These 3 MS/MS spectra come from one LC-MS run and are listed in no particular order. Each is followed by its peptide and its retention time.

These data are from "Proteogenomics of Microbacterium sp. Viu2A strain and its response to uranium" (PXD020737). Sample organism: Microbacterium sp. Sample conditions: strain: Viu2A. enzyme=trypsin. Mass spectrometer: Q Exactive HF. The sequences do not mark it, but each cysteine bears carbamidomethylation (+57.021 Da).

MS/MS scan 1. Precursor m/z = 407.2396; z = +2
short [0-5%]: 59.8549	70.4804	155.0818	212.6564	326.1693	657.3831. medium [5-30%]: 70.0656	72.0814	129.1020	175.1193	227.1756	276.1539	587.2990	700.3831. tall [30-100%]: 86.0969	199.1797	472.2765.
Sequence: ILDPVEK
Probability: 99%
Explained peaks: 70.0656 -> immonium P, 72.0814 -> immonium V, 86.0969 -> immonium L/I, 129.1020 -> y_1-18, 199.1797 -> a_2, 227.1756 -> b_2, 276.1539 -> y_2, 326.1693 -> LDP internal, 472.2765 -> y_4, 587.2990 -> y_5, 700.3831 -> y_6
RT: 35.6 min

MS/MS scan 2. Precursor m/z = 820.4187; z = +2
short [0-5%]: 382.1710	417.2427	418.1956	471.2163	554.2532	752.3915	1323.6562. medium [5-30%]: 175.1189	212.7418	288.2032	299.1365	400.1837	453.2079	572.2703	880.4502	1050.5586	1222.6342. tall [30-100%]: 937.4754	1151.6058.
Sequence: ATSGTATIGGATYAELR
Probability: 99%
Explained peaks: 175.1189 -> y_1, 288.2032 -> y_2, 299.1365 -> b_4-18, 400.1837 -> b_5-18, 417.2427 -> y_3, 418.1956 -> b_5, 471.2163 -> b_6-18, 572.2703 -> b_7-18, 752.3915 -> y_6, 880.4502 -> y_8, 937.4754 -> y_9, 1050.5586 -> y_10, 1151.6058 -> y_11, 1222.6342 -> y_12
RT: 60.9 min

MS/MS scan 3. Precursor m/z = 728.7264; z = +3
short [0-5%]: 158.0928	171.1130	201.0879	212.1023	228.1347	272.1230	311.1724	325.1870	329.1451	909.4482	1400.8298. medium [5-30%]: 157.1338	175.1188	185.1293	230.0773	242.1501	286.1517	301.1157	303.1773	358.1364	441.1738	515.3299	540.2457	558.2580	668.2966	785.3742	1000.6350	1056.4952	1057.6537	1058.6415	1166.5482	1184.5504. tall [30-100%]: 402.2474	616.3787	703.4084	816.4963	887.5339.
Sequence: GGDAGTVGAVAAEAGIALSTLVQR
Probability: 99%
Explained peaks: 157.1338 -> IA-28 internal, 158.0928 -> y_1-17, 171.1130 -> AV internal, 175.1188 -> y_1, 185.1293 -> IA internal, 201.0879 -> AE internal, 228.1347 -> VQ internal, 230.0773 -> b_3, 242.1501 -> AVA internal, 272.1230 -> AAE internal, 286.1517 -> y_2-17, 301.1157 -> b_4, 303.1773 -> y_2, 329.1451 -> AEAG internal, 358.1364 -> b_5, 402.2474 -> y_3, 441.1738 -> b_6-18, 515.3299 -> y_4, 540.2457 -> b_7-18, 558.2580 -> b_7, 616.3787 -> y_5, 668.2966 -> b_9-18, 703.4084 -> y_6, 785.3742 -> b_10, 816.4963 -> y_7, 887.5339 -> y_8, 909.4482 -> b_12-18, 1056.4952 -> b_13, 1166.5482 -> b_15-18, 1184.5504 -> b_15
RT: 136.0 min